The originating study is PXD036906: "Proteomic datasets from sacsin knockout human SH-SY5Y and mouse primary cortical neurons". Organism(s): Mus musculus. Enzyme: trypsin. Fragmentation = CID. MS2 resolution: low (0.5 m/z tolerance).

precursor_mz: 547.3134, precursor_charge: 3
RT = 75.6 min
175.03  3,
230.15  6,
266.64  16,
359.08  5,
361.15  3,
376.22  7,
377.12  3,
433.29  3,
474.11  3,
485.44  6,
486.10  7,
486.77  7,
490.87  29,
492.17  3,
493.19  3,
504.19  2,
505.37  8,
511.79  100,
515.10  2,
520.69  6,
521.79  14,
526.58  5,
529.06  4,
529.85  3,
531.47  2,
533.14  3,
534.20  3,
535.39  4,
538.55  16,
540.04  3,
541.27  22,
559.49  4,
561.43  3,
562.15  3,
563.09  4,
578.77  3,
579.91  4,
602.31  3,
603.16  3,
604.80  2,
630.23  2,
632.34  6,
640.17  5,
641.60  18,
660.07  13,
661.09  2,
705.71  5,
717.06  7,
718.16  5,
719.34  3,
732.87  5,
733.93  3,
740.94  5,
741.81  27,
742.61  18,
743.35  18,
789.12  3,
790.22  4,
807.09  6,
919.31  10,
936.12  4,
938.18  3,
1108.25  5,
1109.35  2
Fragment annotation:
266.64 → y2^2 +RK[TMT6plex]
490.87 → y6^2
640.17 → y9^2 +IGE
361.15 → b1 +[TMT6plex]-M
474.11 → b2 +I
660.07 → b4 +GE
807.09 → b5 +F
1108.25 → b8 +VSD
541.27 → prec-18^3
661.09 → b4 13C
What it could be:
  [TMT6plex]-MIGEFVSDRK[TMT6plex], 0.99
PTMs: a TMT 6/10/11-plex tag on the N-terminus and a TMT 6/10/11-plex tag on K10
Formula: C67[13C]8H124N16[15N]2O20S
Monoisotopic mass: 1638.9169 Da
Precursor error: +0.9 ppm
Matched intensity: 20%
Neutral mass: 1638.918 Da